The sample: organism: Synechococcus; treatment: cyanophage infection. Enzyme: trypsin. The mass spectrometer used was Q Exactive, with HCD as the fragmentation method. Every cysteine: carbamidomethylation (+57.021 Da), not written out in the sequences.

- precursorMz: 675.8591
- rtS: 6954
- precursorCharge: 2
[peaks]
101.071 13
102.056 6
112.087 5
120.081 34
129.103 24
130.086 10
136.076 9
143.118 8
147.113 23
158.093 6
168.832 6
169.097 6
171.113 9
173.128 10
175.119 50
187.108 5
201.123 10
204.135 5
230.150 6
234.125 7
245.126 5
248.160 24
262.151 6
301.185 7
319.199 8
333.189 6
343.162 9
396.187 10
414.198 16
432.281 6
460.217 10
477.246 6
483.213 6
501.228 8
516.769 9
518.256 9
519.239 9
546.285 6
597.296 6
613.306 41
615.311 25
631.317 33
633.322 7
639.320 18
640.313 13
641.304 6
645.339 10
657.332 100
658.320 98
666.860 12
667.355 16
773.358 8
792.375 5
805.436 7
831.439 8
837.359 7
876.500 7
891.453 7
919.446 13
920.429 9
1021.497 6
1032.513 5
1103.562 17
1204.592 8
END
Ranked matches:
- NFQRPFELATK - probable, 90%
Elemental formula: C62H95N17O17
Mass error: -4.1 ppm
Explained intensity: 31%
Backbone bonds with an ion: 5 of 10
Neutral mass: 1349.704 Da
Residues whose order the peaks leave open: N1-R4, P5-E7
Identified fragments:
101.071: immonium Q
102.056: immonium E
112.087: immonium R-NH3
120.081: immonium F
129.103: y1-H2O
130.086: y1-NH3
147.113: y1
230.150: y2-H2O
234.125: a2
248.160: y2
301.185: y3-H2O
319.199: y3
432.281: y4
460.217: b7²⁺
516.769: b8²⁺
546.285: b4
666.860: prec-H2O²⁺
667.355: prec-NH3²⁺
773.358: b6-NH3
805.436: y7
919.446: b7
1032.513: b8
1103.562: b9
1204.592: b10